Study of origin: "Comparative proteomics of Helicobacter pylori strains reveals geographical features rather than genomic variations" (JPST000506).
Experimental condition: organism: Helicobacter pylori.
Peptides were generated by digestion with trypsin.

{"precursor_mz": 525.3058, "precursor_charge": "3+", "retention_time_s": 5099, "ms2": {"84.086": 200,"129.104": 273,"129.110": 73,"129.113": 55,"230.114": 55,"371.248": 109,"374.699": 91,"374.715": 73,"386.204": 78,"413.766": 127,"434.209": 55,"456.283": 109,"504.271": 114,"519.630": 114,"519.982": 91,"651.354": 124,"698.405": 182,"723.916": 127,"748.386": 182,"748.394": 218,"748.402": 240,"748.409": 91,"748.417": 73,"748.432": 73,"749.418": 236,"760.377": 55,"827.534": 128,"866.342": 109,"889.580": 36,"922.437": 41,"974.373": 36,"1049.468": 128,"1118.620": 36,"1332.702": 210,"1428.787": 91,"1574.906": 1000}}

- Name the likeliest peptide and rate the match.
  KLVDNKKPFTQQK (high)

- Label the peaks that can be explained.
  m/z 504.271: y4
m/z 651.354: y5 +F
m/z 748.402: y6 +P
m/z 374.699: y6^2
m/z 1118.620: y9 +NKK
m/z 1332.702: y11 +VD
m/z 456.283: b4
m/z 698.405: b6 +NK
m/z 413.766: b7^2 +K
m/z 129.104: y1-H2O
m/z 386.204: y3-NH3
m/z 1428.787: y12-NH3
m/z 519.630: precursor-NH3^3

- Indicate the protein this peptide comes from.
  CagY (A0A2P0PAM3, Helicobacter pylori), residues 95 to 107; the same sequence is also encoded elsewhere (other genes: 6).

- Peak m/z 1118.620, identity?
  At m/z 1118.620 the ion is y9, which denotes the last 9 residues (NKKPFTQQK), charge 1+.